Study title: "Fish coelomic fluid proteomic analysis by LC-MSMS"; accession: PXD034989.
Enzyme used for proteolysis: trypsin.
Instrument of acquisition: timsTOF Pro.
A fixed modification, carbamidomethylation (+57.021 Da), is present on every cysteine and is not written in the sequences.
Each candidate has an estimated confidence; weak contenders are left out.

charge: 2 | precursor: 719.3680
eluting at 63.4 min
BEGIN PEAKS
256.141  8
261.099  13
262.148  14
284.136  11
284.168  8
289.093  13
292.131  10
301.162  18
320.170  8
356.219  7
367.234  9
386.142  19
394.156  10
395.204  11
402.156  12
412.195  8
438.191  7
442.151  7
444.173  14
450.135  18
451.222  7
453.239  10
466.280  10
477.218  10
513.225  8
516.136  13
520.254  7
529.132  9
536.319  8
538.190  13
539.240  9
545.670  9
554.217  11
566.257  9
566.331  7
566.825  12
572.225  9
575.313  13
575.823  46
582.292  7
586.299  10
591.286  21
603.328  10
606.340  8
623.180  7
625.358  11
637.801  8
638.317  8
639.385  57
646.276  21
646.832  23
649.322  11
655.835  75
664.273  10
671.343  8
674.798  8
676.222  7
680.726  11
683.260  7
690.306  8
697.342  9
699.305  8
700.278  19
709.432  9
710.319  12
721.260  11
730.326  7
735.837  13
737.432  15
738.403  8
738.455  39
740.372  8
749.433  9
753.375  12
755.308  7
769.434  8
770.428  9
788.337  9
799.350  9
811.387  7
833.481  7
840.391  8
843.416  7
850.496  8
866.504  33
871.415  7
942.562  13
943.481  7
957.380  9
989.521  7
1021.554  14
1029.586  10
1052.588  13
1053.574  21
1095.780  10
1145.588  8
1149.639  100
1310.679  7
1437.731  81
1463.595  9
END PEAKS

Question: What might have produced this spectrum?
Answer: GACPWQVLLEHK [99%]

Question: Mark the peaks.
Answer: {"261.099": "a3+", "284.168": "y2+", "289.093": "b3+", "386.142": "b4+", "395.204": "y3-H2O+", "412.195": "int(PWQ)", "554.217": "b5-H2O+", "572.225": "b5+", "575.313": "y9++", "637.801": "b11-NH3++", "639.385": "y5+", "646.832": "y10-NH3++", "683.260": "b6-NH3+", "700.278": "b6+", "737.432": "int(PWQVLL)", "738.455": "y6+", "799.350": "b7+", "866.504": "y7+", "1052.588": "y8+", "1149.639": "y9+"}